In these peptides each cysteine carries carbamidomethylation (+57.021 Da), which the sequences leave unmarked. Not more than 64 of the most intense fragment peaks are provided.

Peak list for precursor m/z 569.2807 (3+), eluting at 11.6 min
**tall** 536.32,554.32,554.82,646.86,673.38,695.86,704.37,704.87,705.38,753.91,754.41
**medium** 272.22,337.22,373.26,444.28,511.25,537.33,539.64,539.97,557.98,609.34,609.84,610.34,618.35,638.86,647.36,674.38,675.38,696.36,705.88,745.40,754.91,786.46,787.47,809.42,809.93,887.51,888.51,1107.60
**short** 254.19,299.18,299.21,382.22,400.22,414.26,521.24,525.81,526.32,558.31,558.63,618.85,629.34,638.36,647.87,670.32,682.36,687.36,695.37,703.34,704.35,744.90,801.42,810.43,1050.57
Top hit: AQVDGQGYTIHYTPR
Match probability: 50%
Could also be: AQVDGQGYTLHYTPR (prob. 50%)
Neutral mass: 1704.820 Da
Annotated peaks, assuming the first: 254.19 is y2-H2O; 272.22 is y2; 299.21 is b3; 337.22 is y5^2+; 373.26 is y3; 414.26 is b4; 444.28 is y7^2+; 525.81 is y8^2+; 536.32 is y4; 537.33 is y4 M+1; 554.32 is y9^2+; 609.34 is y10-H2O^2+; 618.35 is y10^2+; 646.86 is y11^2+; 673.38 is y5; 674.38 is y5 M+1; 695.37 is y12-H2O^2+; 704.37 is y12^2+; 744.90 is y13-H2O^2+; 753.91 is y13^2+; 786.46 is y6; 787.47 is y6 M+1; 801.42 is b8-H2O; 887.51 is y7; 888.51 is y7 M+1; 1050.57 is y8; 1107.60 is y9

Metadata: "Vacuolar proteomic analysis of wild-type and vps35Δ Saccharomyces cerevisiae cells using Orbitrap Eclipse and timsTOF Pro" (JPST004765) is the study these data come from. Sample: Saccharomyces cerevisiae. Sample details: strain: BY4741; material: isolated vacuoles; genotype: vps35 deletion; time: stationary phase. The enzyme used for digestion was trypsin. The fragment scans are low resolution (about ±0.5 m/z).